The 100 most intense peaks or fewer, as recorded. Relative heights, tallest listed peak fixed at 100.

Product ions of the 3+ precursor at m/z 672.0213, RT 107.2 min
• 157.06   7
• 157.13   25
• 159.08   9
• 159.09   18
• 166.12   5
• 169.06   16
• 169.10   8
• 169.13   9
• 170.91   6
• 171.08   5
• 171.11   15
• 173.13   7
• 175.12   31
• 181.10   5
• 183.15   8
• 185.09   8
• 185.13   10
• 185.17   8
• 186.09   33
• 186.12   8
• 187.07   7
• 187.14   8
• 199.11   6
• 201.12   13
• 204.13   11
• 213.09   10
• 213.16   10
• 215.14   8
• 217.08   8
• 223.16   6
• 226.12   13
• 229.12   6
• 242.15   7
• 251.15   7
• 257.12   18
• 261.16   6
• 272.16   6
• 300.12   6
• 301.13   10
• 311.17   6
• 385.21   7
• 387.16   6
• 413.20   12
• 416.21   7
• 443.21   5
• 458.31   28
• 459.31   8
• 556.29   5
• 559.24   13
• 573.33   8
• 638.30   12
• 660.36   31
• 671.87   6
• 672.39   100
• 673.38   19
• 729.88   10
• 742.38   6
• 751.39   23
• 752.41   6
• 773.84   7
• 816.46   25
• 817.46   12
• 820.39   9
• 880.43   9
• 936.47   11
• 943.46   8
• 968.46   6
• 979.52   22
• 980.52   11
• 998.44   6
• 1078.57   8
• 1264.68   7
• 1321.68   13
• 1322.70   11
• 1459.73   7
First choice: GQAVTVHGWVYGVSDGLLR - confident
Chemical formula: C91H140N26O26
Calculated monoisotopic mass: 2013.0432 Da
Mass error: -0.6 ppm
Matched intensity: 35%
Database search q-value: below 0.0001
Protein match: Carbonic anhydrase 2 (can, Q1LS85)
Protein's organism: Cupriavidus metallidurans
Residues whose order the peaks leave open: G1-Q2, V4-V6, G12-V13, G16-L18
Matched peaks: imm(W) = 159.09; b2-NH3 = 169.06; y1 = 175.12; b2 = 186.09; b3 = 257.12; internal-AVT = 272.16; y4 = 458.31; y4 13C = 459.31; y5 = 573.33; y6 = 660.36; y13^2 = 729.88; y8 = 816.46; y8 13C = 817.46; b9 = 936.47; y9 = 979.52; y9 13C = 980.52; y10 = 1078.57; y11 = 1264.68; y12 = 1321.68

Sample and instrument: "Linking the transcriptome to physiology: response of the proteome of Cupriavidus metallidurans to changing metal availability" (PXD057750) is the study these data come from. Sample: Cupriavidus metallidurans CH34. Recorded for this sample: medium: Tris-buffered mineral salt medium with sodium gluconate. The digest was prepared with trypsin. Acquisition details: instrument Orbitrap Exploris 480, fragmentation HCD.